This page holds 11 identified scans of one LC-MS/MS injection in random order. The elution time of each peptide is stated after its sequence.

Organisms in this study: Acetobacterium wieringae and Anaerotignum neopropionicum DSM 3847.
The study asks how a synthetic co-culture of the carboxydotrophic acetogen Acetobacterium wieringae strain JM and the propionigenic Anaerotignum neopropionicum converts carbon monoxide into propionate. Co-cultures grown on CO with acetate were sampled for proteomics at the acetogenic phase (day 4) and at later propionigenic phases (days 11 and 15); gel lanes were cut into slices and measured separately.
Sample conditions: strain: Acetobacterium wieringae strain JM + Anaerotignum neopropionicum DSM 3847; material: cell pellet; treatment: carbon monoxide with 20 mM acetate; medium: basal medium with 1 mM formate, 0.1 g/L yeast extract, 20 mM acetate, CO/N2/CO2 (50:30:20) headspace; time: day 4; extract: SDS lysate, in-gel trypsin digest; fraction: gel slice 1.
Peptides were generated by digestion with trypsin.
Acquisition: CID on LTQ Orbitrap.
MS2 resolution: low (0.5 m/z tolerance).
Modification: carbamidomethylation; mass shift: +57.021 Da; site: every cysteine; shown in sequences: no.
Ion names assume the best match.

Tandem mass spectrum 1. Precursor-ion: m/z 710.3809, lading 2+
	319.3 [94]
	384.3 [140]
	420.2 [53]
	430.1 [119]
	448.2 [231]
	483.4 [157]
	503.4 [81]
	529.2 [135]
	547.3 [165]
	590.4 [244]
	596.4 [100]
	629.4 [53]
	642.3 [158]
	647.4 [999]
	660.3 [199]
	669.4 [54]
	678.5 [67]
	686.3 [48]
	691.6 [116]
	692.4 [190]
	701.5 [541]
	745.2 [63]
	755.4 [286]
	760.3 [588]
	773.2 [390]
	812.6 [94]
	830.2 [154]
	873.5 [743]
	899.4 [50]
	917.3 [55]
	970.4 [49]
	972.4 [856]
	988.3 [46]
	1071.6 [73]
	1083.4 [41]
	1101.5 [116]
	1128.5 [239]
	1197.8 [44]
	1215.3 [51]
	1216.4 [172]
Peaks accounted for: y3+ = 319.3, y5+ = 503.4, y6+ = 590.4, y7+ = 647.4, y8+ = 760.3, y9+ = 873.5, y10+ = 972.4, y11+ = 1071.6, y12+ = 1128.5, b5+ = 448.2, b6+ = 547.3, b7+ = 660.3, b8+ = 773.2, b9+ = 830.2, b10+ = 917.3, b11+ = 988.3, b12+ = 1101.5, b13+ = 1216.4, y7-H2O+ = 629.4, y13-H2O+ = 1197.8, b5-H2O+ = 430.1, b6-H2O+ = 529.2, b7-H2O+ = 642.3, b8-H2O+ = 755.4, b9-H2O+ = 812.6, b10-H2O+ = 899.4, b11-H2O+ = 970.4, b12-H2O+ = 1083.4, a5+ = 420.2, parent-H2O++ = 701.5
Candidate: M(+15.99)GSGVVLLGSALDGK (confidence 99%)
Eluted at 33.3 min

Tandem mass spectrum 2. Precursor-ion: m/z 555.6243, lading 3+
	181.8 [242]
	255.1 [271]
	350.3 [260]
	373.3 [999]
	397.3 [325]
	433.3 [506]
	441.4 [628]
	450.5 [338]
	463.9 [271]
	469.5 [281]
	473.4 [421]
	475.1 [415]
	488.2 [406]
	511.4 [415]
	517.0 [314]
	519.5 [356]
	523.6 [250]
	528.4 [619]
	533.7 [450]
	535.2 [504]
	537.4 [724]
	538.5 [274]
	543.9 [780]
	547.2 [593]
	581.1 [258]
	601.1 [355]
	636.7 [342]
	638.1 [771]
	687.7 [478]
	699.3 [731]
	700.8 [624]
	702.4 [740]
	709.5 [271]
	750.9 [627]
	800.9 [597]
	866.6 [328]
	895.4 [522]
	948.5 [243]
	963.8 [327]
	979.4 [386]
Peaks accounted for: y3+ = 373.3, y4+ = 488.2, y5+ = 601.1, y6+ = 702.4, y7++ = 433.3, y12++ = 709.5, b6+ = 699.3, b6++ = 350.3, y8-H2O+ = 948.5
Candidate: SCKPLLTYTIDPEK (confidence 99%)
Eluted at 27.3 min

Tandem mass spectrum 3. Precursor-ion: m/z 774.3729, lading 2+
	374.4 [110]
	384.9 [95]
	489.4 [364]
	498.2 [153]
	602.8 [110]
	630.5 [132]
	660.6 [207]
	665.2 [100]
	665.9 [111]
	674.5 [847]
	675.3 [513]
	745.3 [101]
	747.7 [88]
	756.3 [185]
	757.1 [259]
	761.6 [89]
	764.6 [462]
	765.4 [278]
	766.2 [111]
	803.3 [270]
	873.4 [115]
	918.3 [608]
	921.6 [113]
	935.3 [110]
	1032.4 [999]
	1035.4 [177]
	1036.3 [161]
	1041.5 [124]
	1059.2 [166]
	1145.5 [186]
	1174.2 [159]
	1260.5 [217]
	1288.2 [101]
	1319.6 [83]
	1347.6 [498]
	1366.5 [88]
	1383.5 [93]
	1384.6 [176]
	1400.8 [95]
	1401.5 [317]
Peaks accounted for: y4+ = 489.4, y6+ = 803.3, y7+ = 918.3, y8+ = 1032.4, y9+ = 1145.5, y10+ = 1260.5, y11+ = 1347.6, y11++ = 674.5, b7+ = 745.3, b8+ = 873.4, b9+ = 1059.2, b10+ = 1174.2, b11+ = 1288.2, b12+ = 1401.5, b4-H2O+ = 384.9, b5-H2O+ = 498.2, b9-H2O+ = 1041.5, b12-H2O+ = 1383.5, b12-NH3+ = 1384.6
Candidate: SISDLNDQWDNIK (confidence 99%)
Eluted at 31.1 min

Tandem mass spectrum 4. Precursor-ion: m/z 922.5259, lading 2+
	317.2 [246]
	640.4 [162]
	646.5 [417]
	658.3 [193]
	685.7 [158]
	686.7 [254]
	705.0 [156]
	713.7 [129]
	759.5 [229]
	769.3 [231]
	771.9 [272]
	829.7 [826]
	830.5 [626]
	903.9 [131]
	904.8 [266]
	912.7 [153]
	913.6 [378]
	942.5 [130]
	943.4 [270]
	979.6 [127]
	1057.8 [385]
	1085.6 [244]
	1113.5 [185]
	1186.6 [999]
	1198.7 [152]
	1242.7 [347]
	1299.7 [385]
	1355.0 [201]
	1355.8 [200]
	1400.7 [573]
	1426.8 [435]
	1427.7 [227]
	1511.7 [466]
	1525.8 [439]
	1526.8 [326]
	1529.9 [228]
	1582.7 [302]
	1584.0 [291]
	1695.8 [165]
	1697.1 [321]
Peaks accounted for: y6+ = 646.5, y7+ = 759.5, y8+ = 830.5, y9+ = 943.4, y10+ = 1057.8, y11+ = 1186.6, y12+ = 1299.7, y13+ = 1400.7, y14+ = 1529.9, y15++ = 829.7, b6+ = 658.3, b10+ = 1085.6, b11+ = 1198.7, b14+ = 1511.7, b6-H2O+ = 640.4, b7-H2O+ = 769.3, parent-H2O++ = 913.6
Candidate: ADKETIENIALSILSVK (confidence 99%)
Eluted at 52.9 min

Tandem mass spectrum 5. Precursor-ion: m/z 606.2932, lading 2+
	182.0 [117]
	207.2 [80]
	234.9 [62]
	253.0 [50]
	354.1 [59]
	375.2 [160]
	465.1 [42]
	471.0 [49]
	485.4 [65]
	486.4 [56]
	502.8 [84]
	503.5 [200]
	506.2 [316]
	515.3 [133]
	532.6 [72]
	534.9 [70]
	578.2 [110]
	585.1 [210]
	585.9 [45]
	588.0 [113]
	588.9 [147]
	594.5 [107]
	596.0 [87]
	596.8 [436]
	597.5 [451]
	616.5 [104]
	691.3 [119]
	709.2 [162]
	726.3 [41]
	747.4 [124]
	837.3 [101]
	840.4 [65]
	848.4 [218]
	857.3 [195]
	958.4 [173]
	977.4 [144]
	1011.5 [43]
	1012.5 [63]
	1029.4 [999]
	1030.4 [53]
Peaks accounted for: y3+ = 375.2, y5+ = 616.5, y6+ = 747.4, y7+ = 848.4, y8+ = 977.4, b2+ = 234.9, b4+ = 465.1, b5+ = 596.0, b6+ = 709.2, b7+ = 837.3, b5-H2O+ = 578.2, b6-H2O+ = 691.3, a2+ = 207.2, parent-H2O++ = 597.5
Candidate: SFETMIQNNK (confidence 99%)
Eluted at 25.1 min

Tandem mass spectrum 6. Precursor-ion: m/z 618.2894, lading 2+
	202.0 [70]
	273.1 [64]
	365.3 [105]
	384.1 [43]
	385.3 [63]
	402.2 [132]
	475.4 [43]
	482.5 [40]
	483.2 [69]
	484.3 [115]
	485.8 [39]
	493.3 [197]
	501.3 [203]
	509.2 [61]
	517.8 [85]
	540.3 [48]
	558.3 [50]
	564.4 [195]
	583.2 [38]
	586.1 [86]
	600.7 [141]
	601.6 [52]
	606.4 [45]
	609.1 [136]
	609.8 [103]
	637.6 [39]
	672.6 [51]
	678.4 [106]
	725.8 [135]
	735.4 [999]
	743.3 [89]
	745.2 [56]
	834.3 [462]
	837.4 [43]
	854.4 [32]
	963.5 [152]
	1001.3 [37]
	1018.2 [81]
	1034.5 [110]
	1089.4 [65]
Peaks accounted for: y3+ = 365.3, y4+ = 493.3, y5+ = 564.4, y6+ = 678.4, y7+ = 735.4, y8+ = 834.3, y9+ = 963.5, y9++ = 482.5, y10+ = 1034.5, y10++ = 517.8, b2+ = 202.0, b3+ = 273.1, b4+ = 402.2, b5+ = 501.3, b6+ = 558.3, b8+ = 743.3, b10+ = 1018.2, b11+ = 1089.4, b4-H2O+ = 384.1, b4-NH3+ = 385.3, b5-H2O+ = 483.2, b5-NH3+ = 484.3, b6-H2O+ = 540.3, b9-NH3+ = 854.4, b10-NH3+ = 1001.3, parent-H2O++ = 609.1
Candidate: SNAEVGNAQM(+15.99)AK (confidence 99%)
Eluted at 8.0 min

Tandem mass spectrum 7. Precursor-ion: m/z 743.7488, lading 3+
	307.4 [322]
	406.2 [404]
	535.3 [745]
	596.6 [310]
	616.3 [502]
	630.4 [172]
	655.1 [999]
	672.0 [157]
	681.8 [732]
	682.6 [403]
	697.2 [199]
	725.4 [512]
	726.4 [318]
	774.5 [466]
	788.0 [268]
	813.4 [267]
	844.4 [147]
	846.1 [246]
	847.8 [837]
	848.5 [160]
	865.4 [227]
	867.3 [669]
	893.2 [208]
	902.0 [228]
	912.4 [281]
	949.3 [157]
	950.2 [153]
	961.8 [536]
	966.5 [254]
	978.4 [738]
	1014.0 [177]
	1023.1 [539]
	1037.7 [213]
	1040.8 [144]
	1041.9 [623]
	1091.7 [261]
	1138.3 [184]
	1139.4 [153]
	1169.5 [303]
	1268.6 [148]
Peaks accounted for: y2+ = 307.4, y3+ = 406.2, y4+ = 535.3, y7+ = 867.3, y9+ = 1037.7, y10+ = 1138.3, y14++ = 788.0, y15++ = 844.4, y16++ = 902.0, y17++ = 966.5, y18++ = 1023.1, b6+ = 655.1, b8+ = 865.4, b9+ = 978.4, b10+ = 1091.7, b11++ = 596.6, b13++ = 681.8, b15++ = 774.5, b16++ = 847.8, b17++ = 912.4, b18++ = 961.8, b19++ = 1041.9, y16-H2O++ = 893.2, y18-H2O++ = 1014.0, b12-H2O++ = 616.3, y10+ isotope = 1139.4
Candidate: AIIEDIPIIITGLNAFEVCK (confidence 99%)
Eluted at 57.4 min

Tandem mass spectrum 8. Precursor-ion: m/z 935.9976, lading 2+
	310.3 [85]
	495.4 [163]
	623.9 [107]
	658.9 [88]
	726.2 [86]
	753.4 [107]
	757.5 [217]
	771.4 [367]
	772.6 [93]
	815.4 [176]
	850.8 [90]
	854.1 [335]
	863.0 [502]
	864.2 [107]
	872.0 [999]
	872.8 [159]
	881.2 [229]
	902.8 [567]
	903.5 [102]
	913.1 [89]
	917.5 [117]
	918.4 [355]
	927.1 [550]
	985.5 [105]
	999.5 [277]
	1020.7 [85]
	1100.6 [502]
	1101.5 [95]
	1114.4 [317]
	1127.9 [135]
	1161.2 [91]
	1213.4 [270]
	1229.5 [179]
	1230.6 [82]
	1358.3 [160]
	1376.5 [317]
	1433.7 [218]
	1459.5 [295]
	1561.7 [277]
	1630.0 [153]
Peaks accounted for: y2+ = 310.3, y6+ = 771.4, y8+ = 999.5, y9+ = 1114.4, y10+ = 1229.5, y12+ = 1459.5, y14++ = 815.4, y15++ = 872.0, b7+ = 757.5, b9+ = 985.5, b10+ = 1100.6, b11+ = 1213.4, b12+ = 1376.5, b13+ = 1433.7, b14+ = 1561.7, y6-H2O+ = 753.4, y4+ or b5-H2O+ = 495.4, b15++ or y15-H2O++ = 863.0, parent-H2O++ = 927.1, y6+ isotope = 772.6, b10+ isotope = 1101.5, y10+ isotope = 1230.6
Candidate: KLGLTEDDLDLYGKYK (confidence 99%)
Eluted at 29.7 min

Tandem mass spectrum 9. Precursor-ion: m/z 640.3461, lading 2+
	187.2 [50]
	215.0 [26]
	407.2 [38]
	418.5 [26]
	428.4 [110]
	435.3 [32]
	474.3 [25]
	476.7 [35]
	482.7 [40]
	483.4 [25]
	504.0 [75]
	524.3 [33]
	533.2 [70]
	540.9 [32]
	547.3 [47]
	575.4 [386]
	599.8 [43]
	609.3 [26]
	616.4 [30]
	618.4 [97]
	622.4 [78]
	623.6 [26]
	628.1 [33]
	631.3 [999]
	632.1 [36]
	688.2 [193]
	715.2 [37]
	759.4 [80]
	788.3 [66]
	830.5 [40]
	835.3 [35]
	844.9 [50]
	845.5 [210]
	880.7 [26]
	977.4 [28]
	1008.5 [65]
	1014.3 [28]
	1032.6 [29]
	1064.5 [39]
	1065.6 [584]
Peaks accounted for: y5+ = 547.3, y6+ = 618.4, y9+ = 845.5, y10+ = 1008.5, y11+ = 1065.6, b2+ = 215.0, b4+ = 435.3, b11+ = 1032.6, b5-H2O+ = 474.3, a2+ = 187.2, a4+ = 407.2, parent-H2O++ = 631.3
Candidate: TIGYGGLAEAVTK (confidence 99%)
Eluted at 28.1 min

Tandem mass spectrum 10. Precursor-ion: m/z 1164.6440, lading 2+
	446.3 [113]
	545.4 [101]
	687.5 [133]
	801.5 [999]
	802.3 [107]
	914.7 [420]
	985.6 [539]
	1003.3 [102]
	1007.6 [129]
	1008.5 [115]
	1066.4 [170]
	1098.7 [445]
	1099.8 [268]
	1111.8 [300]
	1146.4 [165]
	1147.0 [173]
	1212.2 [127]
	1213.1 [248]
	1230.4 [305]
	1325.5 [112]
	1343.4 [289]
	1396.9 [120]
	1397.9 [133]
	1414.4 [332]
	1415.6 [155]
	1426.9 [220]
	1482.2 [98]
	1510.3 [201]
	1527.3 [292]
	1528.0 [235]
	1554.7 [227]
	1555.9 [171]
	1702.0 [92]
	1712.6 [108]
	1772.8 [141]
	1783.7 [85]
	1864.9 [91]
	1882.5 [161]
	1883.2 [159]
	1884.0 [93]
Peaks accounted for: y4+ = 446.3, y5+ = 545.4, y7+ = 687.5, y8+ = 801.5, y9+ = 914.7, y10+ = 985.6, y11+ = 1098.7, y14+ = 1426.9, y15+ = 1554.7, y16+ = 1702.0, y17+ = 1772.8, b9+ = 1003.3, b14+ = 1528.0, b18+ = 1883.2, b13-H2O+ = 1396.9, b13-NH3+ = 1397.9, b18-H2O+ = 1864.9, y13+ or b12-H2O+ = 1325.5, y8+ isotope = 802.3, y11+ isotope = 1099.8, y15+ isotope = 1555.9
Candidate: VIDDIAFQTNILALNAAVEAAR (confidence 90%)
Eluted at 51.6 min

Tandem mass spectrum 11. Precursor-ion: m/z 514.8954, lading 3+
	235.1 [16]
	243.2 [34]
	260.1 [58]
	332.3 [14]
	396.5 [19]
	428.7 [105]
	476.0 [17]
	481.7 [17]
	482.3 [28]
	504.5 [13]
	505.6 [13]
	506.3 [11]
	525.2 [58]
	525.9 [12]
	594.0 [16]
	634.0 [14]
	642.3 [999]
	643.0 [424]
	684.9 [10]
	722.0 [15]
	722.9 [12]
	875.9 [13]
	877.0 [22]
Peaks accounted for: y8++ = 525.2, y10++ = 642.3, y10+++ = 428.7, b2+ = 260.1
Candidate: VCPHPCETACRR (confidence 99%)
Eluted at 7.9 min